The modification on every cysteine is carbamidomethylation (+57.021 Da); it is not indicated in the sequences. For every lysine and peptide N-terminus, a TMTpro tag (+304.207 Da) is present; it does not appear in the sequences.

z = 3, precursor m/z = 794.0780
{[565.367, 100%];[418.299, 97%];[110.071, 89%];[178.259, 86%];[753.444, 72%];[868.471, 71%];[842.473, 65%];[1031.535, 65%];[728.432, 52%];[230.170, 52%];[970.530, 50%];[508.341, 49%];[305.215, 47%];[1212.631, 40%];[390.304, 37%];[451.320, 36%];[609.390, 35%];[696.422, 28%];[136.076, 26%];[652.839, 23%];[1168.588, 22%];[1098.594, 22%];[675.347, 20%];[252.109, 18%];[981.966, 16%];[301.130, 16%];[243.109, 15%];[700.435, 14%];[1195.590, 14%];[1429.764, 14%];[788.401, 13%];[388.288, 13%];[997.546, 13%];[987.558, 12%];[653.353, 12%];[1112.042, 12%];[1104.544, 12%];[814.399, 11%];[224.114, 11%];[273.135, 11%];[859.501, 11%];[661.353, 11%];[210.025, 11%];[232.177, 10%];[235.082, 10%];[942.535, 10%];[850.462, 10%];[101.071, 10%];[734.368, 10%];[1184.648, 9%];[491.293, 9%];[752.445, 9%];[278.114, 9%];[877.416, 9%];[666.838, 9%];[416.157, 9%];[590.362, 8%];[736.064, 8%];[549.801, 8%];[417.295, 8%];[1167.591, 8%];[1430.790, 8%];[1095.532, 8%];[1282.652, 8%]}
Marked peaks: y1 +K (451.320) | y2 +G (508.341) | y3 +T (609.390) | y4 +S (696.422) | y5 +G (753.444) | y6 +D (868.471) | y7 +Y (1031.535) | y8 +H (1168.588) | y14²⁺ (981.966) | b1 +I (418.299) | b2 +F (565.367) | b3 +Y (728.432) | b4 +N (842.473) | b5 +Q (970.530) | b6 +Q (1098.594) | b7 +N (1212.631) | b8²⁺ +H (675.347) | b10²⁺ +YD (814.399) | y6-H2O (850.462) | b8-NH3²⁺ (666.838) | b12-H2O²⁺ (877.416) | a1 (390.304) | a3 (700.435) | a5 (942.535) | parent-NH3³⁺ (788.401) | int(NH-CO) (224.114) | int(NQ) (243.109) | int(NH) (252.109) | int(HY-CO) (273.135) | int(YN) (278.114) | int(HY) (301.130) | int(HYD) (416.157) | imm Q (101.071) | imm H (110.071) | imm Y (136.076) | cleaved tag (305.215)
Peptide: IFYNQQNHYDGSTGK, 0.99
Chemical formula: C94[13C]14H160N24[15N]4O32 | Matched intensity: 74% | Bond coverage: 14 of 14 | Measured neutral mass: 2379.212 Da | Residues the ladder does not order: none

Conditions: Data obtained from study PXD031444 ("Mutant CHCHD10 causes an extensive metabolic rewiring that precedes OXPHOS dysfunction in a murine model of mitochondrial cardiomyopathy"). The specimen is from Mus musculus. Recorded for this sample: material: heart. The protease here was trypsin. The instrument was Orbitrap Fusion Lumos, and the fragmentation method was HCD.